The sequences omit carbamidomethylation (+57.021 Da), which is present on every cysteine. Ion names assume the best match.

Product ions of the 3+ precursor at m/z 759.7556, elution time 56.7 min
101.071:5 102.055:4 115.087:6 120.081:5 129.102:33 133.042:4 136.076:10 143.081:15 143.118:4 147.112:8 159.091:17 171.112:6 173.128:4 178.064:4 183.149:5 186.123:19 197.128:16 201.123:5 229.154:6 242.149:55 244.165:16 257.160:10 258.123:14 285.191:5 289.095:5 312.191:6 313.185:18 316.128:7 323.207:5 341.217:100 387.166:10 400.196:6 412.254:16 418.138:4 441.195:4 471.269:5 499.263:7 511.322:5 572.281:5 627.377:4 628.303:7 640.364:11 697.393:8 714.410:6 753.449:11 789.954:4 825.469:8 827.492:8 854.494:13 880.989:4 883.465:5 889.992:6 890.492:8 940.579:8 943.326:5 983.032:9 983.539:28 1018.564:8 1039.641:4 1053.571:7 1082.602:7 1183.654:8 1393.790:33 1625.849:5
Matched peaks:
102.055,imm. E
115.087,a2
129.102,y1-H2O
143.081,b2
147.112,y1
159.091,imm. W
171.112,y3^2
173.128,int(TV-CO)
186.123,int(GK)
201.123,int(TV)
242.149,b3
244.165,y2
257.160,int(AGK)
258.123,int(AW)
285.191,a4
312.191,int(PLT)
313.185,b4
316.128,int(WE)
323.207,y3-H2O
341.217,y3
387.166,int(AWE)
412.254,y4
471.269,a5
499.263,b5
511.322,y5
628.303,b6
640.364,y6
697.393,y13^2
753.449,y7
789.954,y15^2
825.469,y16^2
854.494,y8
880.989,y17-H2O^2
889.992,y17^2
890.492,y17^2+i
983.032,y18^2
983.539,y9
1082.602,y10
1183.654,y11
1393.790,y13
Top hit: AAVAWEAGKPLTVETIEVAPPK (prob. 99%)
PTMs: none | Mass error: +1.5 ppm | Intensity explained: 80% | Bonds covered: 18 of 21 | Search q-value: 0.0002 | Observed mass: 2276.245 Da

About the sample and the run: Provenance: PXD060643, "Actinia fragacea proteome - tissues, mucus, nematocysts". Sample organism: Actinia fragacea. Sample details: extract: SDT buffer protein extract, trypsin digest. The peptides result from digestion with trypsin. The instrument in this experiment was Q Exactive HF.